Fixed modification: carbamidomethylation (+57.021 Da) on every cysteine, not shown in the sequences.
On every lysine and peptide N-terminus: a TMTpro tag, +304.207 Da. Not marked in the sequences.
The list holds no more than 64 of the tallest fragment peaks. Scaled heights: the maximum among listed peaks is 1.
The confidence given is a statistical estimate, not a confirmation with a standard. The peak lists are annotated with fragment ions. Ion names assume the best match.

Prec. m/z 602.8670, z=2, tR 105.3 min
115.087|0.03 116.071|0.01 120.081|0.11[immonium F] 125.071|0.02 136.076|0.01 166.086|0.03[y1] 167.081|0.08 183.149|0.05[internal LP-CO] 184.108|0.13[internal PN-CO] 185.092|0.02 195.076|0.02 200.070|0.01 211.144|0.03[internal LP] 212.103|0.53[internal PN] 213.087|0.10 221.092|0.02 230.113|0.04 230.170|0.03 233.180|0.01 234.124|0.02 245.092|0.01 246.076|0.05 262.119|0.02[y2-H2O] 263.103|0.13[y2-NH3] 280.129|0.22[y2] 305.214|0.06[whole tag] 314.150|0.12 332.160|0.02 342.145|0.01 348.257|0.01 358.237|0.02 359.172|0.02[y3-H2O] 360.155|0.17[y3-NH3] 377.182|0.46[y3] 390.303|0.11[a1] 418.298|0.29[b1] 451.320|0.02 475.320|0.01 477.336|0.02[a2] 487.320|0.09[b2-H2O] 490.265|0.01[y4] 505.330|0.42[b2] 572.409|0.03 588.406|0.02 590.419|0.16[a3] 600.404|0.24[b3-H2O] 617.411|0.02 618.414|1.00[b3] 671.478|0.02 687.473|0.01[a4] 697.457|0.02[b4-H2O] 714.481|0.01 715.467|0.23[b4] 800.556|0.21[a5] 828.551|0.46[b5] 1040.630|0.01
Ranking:
* ISLPLPNF [secure]
PTMs: only the fixed ones
Monoisotopic mass: 1203.7188 Da
Mass error: +0.5 ppm
Explained intensity: 87%
Bonds covered: 7 of 7
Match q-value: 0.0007
Source protein: Vimentin (Vim, P31000)
Protein positions: 411-418
Organism: Rattus norvegicus

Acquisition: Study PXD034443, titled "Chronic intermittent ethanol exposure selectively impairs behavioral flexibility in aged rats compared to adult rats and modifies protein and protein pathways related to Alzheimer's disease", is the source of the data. Derived from Rattus norvegicus. Sample conditions: material: hippocampus; time: young adult (8 weeks old at start); tmt mix: ethanol gavage and water gavage rats; fraction: 18. Cleavage enzyme: trypsin. Mass spectrometer used: Q Exactive HF.